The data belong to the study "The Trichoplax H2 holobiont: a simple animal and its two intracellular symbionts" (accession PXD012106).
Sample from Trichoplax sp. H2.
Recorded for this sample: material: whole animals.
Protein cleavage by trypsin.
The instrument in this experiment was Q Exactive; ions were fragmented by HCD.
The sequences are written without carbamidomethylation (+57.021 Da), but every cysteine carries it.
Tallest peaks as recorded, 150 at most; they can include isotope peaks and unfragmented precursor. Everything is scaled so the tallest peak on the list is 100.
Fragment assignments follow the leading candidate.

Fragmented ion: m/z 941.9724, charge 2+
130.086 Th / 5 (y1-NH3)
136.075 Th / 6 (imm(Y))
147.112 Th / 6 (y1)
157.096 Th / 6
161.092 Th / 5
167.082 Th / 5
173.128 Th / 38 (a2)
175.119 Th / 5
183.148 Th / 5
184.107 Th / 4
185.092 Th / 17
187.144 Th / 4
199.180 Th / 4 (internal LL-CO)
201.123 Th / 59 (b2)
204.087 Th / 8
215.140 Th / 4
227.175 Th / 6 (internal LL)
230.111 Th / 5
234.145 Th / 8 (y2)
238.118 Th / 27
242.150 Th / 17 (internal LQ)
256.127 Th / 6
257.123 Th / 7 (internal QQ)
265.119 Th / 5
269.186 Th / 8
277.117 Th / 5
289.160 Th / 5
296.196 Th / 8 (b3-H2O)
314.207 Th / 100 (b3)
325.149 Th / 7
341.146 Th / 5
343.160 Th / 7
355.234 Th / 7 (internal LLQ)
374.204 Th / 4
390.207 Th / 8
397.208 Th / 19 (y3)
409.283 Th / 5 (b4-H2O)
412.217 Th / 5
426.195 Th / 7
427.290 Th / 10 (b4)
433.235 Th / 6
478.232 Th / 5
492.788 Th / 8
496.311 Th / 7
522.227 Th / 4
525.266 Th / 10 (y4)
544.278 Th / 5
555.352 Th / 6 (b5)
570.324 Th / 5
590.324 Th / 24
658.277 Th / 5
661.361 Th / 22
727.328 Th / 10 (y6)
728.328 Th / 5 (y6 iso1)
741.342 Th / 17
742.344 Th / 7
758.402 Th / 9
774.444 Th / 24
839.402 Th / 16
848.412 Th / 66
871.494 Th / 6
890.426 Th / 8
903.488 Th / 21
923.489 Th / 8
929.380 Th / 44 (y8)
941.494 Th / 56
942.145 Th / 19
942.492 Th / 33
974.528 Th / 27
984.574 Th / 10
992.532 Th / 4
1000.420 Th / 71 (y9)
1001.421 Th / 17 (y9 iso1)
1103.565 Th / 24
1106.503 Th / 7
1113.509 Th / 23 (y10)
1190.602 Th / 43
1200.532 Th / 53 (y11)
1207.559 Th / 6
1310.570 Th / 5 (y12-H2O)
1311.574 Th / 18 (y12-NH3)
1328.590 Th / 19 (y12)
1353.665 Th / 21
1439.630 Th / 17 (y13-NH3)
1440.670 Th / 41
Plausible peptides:
1) SLLLQQSIASDSDQYSK (0.99)
Mods: none
Error: -0.9 ppm
Explained intensity: 45%
Cleavages seen: 13 of 16
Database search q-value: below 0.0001
Protein: Spectrin beta chain (TRIADDRAFT_33212, B3SCB9)
Measured neutral mass: 1881.930 Da
Order not shown by the fragments: S1-L2, S10-D11, S12-D13